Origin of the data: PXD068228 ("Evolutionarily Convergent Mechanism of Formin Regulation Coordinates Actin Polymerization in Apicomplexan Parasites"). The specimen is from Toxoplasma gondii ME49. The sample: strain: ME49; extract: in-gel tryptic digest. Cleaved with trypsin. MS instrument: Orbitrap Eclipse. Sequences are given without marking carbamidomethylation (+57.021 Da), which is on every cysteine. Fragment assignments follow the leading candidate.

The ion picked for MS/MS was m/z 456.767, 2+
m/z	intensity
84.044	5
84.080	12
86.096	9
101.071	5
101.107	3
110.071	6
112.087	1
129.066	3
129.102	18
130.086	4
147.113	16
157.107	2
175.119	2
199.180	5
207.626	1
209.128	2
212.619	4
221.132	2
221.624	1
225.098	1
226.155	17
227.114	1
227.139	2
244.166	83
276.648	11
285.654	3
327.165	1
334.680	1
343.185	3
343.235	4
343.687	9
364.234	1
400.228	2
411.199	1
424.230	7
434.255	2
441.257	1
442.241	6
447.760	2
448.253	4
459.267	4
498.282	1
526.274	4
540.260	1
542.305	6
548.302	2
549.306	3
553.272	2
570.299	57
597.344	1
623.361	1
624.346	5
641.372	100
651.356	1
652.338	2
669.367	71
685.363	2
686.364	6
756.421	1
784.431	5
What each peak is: 147.113 y1+, 244.166 y2+, 343.235 y3+, 756.421 y7+, 442.241 b4+, 221.624 b4++, 570.299 b5+, 285.654 b5++, 669.367 b6+, 129.102 y1-H2O+, 130.086 y1-NH3+, 226.155 y2-H2O+, 227.139 y2-NH3+, 227.114 b2-NH3+, 424.230 b4-H2O+, 212.619 b4-H2O++, 553.272 b5-NH3+, 276.648 b5-H2O++, 651.356 b6-H2O+, 652.338 b6-NH3+, 542.305 a5+, 641.372 a6+, 447.760 parent-H2O++, 448.253 parent-NH3++, 327.165 internal PTQ, 84.044 imm(Q-NH3), 84.080 imm(K-NH3), 101.071 imm(Q), 101.107 imm(K), 112.087 imm(R-NH3)
Matches:
* RSPTQVPK - near certain
Theoretical neutral mass: 911.5189 Da; Intensity explained: 84%; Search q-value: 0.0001; Organism: Toxoplasma gondii